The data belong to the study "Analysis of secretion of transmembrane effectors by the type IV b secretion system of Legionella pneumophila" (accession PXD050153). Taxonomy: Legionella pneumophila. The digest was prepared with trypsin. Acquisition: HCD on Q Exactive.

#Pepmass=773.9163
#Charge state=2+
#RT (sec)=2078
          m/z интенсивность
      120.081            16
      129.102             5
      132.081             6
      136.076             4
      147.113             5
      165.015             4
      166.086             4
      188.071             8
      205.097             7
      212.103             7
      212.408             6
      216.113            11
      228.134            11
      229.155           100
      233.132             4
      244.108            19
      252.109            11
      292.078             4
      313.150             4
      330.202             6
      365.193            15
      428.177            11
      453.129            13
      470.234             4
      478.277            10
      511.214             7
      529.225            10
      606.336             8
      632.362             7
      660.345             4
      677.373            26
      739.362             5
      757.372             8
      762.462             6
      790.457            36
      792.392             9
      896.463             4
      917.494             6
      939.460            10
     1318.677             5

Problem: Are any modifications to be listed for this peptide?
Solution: No, none to report.

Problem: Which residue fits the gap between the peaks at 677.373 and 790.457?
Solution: The interval measures 113.084 and matches leucine or isoleucine (L/I), residue mass 113.084.

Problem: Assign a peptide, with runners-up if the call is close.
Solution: {"NHLIQALPNTDTPL": "confident, 99%"}

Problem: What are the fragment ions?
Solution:
y2	229.155
b7	790.457
b6	677.373
b3	365.193
PNTD internal	428.177
b2	252.109
PNTDT internal	529.225
b4	478.277
y7	757.372
b5	606.336
PN internal	212.103
y3	330.202
a7	762.462
b12	1318.677
y7-H2O	739.362
b6-NH3	660.345
PNT internal	313.150

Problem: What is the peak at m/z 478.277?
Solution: You are looking at b4 at m/z 478.277, which corresponds to the first 4 residues (NHLI), charge 1+.

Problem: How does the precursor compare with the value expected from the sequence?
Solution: Calculated m/z 773.9148 implies an error of +1.9 ppm.

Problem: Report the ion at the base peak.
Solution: The signal at m/z 229.155 corresponds to y2, namely the last 2 residues (PL), charge 1+.

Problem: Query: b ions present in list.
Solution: b2, b3, b4, b5, b6, b7 and b12.